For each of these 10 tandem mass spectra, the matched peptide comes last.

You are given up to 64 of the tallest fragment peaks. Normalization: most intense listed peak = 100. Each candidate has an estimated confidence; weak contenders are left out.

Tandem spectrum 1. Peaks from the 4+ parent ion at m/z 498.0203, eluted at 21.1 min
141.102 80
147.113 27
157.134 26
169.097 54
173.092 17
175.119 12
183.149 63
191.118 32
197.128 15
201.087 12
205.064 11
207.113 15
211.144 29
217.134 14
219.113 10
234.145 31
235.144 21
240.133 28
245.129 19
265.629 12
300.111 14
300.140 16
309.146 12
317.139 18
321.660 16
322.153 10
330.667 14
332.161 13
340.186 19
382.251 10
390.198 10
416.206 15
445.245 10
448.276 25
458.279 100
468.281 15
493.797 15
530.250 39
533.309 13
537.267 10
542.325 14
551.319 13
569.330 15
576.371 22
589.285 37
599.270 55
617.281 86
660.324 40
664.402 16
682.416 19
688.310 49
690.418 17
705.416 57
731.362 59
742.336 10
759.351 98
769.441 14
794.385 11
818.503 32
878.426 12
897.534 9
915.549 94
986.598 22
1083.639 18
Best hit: C[Carbamidomethyl]RVNSAAFPAPIEKTISK - firm
Molecular formula: C87H145N25O26S
Calculated mass: 1988.0513 Da
Precursor error: +0.4 ppm
Matched intensity: 80%
Precursor neutral mass: 1988.052 Da
Residues whose order the peaks leave open: C1-R2, T15-I16
Fragment matches:
  141.102 PA-CO internal
  147.113 y1
  169.097 PA internal
  183.149 PI-CO internal
  191.118 AF-CO internal
  211.144 PI internal
  217.134 FP-CO internal
  219.113 AF internal
  234.145 y2
  245.129 FP internal
  265.629 b4++
  300.111 b2-NH3
  300.140 b5-H2O++
  309.146 b5++
  317.139 b2
  340.186 PIE internal
  416.206 b3
  448.276 y4
  458.279 y8++
  468.281 PIEK internal
  493.797 y9++
  530.250 b4
  542.325 y10++
  569.330 PIEKT internal
  576.371 y5
  589.285 a5
  599.270 b5-H2O
  617.281 b5
  660.324 a6
  682.416 PIEKTI internal
  688.310 b6
  705.416 y6
  731.362 a7
  742.336 b7-NH3
  759.351 b7
  818.503 y7
  897.534 y8-H2O
  915.549 y8
  986.598 y9
  1083.639 y10

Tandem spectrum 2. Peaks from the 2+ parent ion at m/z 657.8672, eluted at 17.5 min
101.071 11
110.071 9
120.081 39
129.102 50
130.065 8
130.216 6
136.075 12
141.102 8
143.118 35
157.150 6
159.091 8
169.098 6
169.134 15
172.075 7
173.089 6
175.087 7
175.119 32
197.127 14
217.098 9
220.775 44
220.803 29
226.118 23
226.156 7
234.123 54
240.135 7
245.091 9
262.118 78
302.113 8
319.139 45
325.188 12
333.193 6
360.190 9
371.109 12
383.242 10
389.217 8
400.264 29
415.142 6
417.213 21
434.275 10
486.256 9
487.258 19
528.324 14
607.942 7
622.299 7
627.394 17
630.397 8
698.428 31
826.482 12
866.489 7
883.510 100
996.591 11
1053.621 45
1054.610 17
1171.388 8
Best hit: NFGIGQAVQPKR - firm
Molecular formula: C58H95N19O16
Calculated mass: 1313.7204 Da
Precursor error: -0.4 ppm
Matched intensity: 58%
Precursor neutral mass: 1313.720 Da
Residues whose order the peaks leave open: N1-F2, P10-K11
Fragment matches:
  101.071 imm Q
  120.081 imm F
  175.119 y1
  226.118 QP internal
  226.156 PK internal
  234.123 a2
  245.091 b2-NH3
  262.118 b2
  302.113 b3-NH3
  319.139 b3
  325.188 VQP internal
  383.242 y3-NH3
  400.264 y3
  528.324 y4
  627.394 y5
  698.428 y6
  826.482 y7
  866.489 y8-NH3
  883.510 y8
  996.591 y9
  1053.621 y10

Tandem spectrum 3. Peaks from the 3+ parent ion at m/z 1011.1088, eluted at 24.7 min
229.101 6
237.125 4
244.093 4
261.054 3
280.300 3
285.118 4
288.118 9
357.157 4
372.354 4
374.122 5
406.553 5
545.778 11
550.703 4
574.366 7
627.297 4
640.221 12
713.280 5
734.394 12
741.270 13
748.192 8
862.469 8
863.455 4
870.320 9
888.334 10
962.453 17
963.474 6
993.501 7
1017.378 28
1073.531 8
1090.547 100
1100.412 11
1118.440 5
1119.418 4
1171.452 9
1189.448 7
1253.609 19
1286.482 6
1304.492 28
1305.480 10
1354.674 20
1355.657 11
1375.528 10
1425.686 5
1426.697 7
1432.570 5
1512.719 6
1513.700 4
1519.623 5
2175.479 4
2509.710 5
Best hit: [Acetyl]-SDEEHTFETADAGSSATYPMQC[Carbamidomethyl]SALRK - firm
Molecular formula: C125H191N35O49S2
Calculated mass: 3030.2971 Da
Precursor error: +2.5 ppm
Matched intensity: 78%
Precursor neutral mass: 3030.305 Da
Residues whose order the peaks leave open: S1-E3, E4-H5, S23-K27
Fragment matches:
  229.101 PM internal
  244.093 DAG internal
  288.118 TAD internal
  357.157 PMQ internal
  374.122 b3
  545.778 y9++
  550.703 b9-H2O++
  574.366 y5
  640.221 b5
  734.394 y6
  741.270 b6
  862.469 y7
  870.320 b7-H2O
  888.334 b7
  993.501 y8
  1017.378 b8
  1073.531 y9-NH3
  1090.547 y9
  1100.412 b9-H2O
  1118.440 b9
  1171.452 b10-H2O
  1189.448 b10
  1253.609 y10
  1286.482 b11-H2O
  1304.492 b11
  1354.674 y11
  1375.528 b12
  1425.686 y12
  1426.697 y12 M+1
  1432.570 b13
  1512.719 y13

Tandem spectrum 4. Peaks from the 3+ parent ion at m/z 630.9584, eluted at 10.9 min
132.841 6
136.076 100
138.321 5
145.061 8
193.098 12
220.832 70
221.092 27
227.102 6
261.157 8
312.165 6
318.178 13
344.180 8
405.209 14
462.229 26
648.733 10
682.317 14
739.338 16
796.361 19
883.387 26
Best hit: YGSGGGSKGGSISGGGYGSGGGK - good
Molecular formula: C77H119N25O31
Calculated mass: 1889.8504 Da
Precursor error: +1.6 ppm
Matched intensity: 72%
Precursor neutral mass: 1889.853 Da
Residues whose order the peaks leave open: Y1-G2, S3-I12, G16-Y17, G21-K23
Fragment matches:
  136.076 imm Y
  145.061 GS internal
  193.098 a2
  221.092 b2
  261.157 y3
  318.178 y4
  405.209 y5
  462.229 y6
  682.317 y8
  739.338 y9
  796.361 y10
  883.387 y11

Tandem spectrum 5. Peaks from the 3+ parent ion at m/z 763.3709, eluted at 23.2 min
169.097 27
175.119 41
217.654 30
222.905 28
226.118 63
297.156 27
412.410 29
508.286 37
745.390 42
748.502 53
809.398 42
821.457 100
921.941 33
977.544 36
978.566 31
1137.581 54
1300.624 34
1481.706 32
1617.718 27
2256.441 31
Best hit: GGYPAPQGPYYC[Carbamidomethyl]GVGAGKVYAR - good
Molecular formula: C104H150N28O29S
Calculated mass: 2287.0844 Da
Precursor error: +2.8 ppm
Matched intensity: 62%
Precursor neutral mass: 2287.091 Da
Residues whose order the peaks leave open: G1-A5, P6-Q7, G8-Y10, G13-V14, G15-K18, V19-A21
Fragment matches:
  169.097 PA internal
  175.119 y1
  226.118 PQ internal
  297.156 APQ internal
  508.286 y4
  809.398 y15++
  821.457 y8
  921.941 y17++
  977.544 y10
  1137.581 y11
  1300.624 y12

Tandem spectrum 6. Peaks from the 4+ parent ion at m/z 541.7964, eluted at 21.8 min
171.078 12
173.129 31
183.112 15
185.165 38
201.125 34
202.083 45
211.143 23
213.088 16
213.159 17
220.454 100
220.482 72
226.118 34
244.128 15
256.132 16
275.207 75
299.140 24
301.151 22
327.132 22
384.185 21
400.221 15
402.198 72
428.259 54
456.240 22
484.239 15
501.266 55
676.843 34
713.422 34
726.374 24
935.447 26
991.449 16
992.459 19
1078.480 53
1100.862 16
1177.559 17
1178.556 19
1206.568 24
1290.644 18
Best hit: VTSNVVLVSGEGERFTVDKK - good
Molecular formula: C94H158N26O32
Calculated mass: 2163.1535 Da
Precursor error: +1.4 ppm
Matched intensity: 43%
Precursor neutral mass: 2163.156 Da
Residues whose order the peaks leave open: V1-T2, S3-N4, V6-L7, S9-D18
Fragment matches:
  173.129 a2
  183.112 b2-H2O
  201.125 b2
  226.118 VSG-H2O internal
  244.128 VSG internal
  275.207 y2
  301.151 SNV internal
  384.185 b4-H2O
  400.221 SNVV internal
  402.198 b4
  484.239 b5-NH3
  501.266 b5
  676.843 y12++
  713.422 b7
  726.374 y13++

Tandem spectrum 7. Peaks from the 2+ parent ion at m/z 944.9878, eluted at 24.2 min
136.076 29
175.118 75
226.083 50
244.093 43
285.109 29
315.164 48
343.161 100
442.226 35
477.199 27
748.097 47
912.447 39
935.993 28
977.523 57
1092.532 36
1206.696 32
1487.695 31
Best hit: [Acetyl]-SNVVQARDNSQVFGVAR - good
Molecular formula: C79H129N27O27
Calculated mass: 1887.9551 Da
Precursor error: +3.1 ppm
Matched intensity: 77%
Precursor neutral mass: 1887.961 Da
Residues whose order the peaks leave open: S1-N2, Q5-R7, N9-F13, G14-A16
Fragment matches:
  175.118 y1
  226.083 b2-H2O
  244.093 b2
  315.164 a3
  343.161 b3
  442.226 b4
  912.447 b8
  935.993 p-H2O++
  977.523 y9
  1092.532 y10
  1487.695 b13

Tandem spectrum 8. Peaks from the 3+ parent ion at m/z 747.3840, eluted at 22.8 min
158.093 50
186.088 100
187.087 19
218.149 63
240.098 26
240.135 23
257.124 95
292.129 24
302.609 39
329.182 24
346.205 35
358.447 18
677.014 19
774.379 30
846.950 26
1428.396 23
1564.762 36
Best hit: NAAYQKEYETAERNIIQAK - good
Molecular formula: C97H154N28O33
Calculated mass: 2239.1233 Da
Precursor error: +3.1 ppm
Matched intensity: 68%
Precursor neutral mass: 2239.130 Da
Residues whose order the peaks leave open: N1-A2, Y4-Q5, K6-I16, A18-K19
Fragment matches:
  158.093 a2
  186.088 b2
  218.149 y2
  240.098 b3-NH3
  257.124 b3
  292.129 YQ internal
  329.182 y3-NH3
  346.205 y3
  846.950 y14++

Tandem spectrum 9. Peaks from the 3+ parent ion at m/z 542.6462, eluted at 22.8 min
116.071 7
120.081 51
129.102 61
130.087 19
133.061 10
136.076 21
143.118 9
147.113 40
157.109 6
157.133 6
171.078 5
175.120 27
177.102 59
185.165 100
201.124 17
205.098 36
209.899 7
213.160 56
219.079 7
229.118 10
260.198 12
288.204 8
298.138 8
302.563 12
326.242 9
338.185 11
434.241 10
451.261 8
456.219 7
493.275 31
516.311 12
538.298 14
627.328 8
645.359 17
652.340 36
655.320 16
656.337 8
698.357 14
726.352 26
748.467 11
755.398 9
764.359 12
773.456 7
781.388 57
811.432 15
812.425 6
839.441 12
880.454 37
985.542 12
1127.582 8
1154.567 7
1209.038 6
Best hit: LVIVTDPRSDAQAIK - good
Molecular formula: C71H124N20O23
Calculated mass: 1624.9148 Da
Precursor error: +1.2 ppm
Matched intensity: 37%
Precursor neutral mass: 1624.917 Da
Residues whose order the peaks leave open: L1-V2, V4-D6, P7-S9, D10-A13
Fragment matches:
  129.102 y1-H2O
  130.087 y1-NH3
  147.113 y1
  185.165 a2
  213.160 b2
  260.198 y2
  326.242 b3
  456.219 DPRS internal
  493.275 y9++
  645.359 y6
  655.320 PRSDAQ internal
  985.542 y9

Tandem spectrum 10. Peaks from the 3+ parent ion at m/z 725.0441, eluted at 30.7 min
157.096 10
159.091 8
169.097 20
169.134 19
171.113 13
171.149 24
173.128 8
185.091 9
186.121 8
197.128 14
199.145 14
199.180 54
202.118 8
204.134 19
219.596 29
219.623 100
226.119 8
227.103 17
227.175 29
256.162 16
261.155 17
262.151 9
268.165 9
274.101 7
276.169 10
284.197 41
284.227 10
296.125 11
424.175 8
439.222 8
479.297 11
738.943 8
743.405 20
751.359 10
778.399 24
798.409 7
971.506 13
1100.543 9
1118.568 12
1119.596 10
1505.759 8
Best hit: LLGAPSEGGSSVFEVTYFKGK - good
Molecular formula: C100H153N23O31
Calculated mass: 2172.1103 Da
Precursor error: +0.1 ppm
Matched intensity: 30%
Precursor neutral mass: 2172.110 Da
Residues whose order the peaks leave open: A4-E7, G8-V15, T16-Y17, F18-K19, G20-K21
Fragment matches:
  186.121 y2-H2O
  199.180 a2
  204.134 y2
  226.119 GAP internal
  227.175 b2
  274.101 SEG internal
  284.197 b3
  479.297 y4
  743.405 y6
  1505.759 y14

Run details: The sample originates from Saccharomyces cerevisiae. Cleaved with trypsin. The measurements used Q Exactive HF as the mass spectrometer and HCD for fragmentation.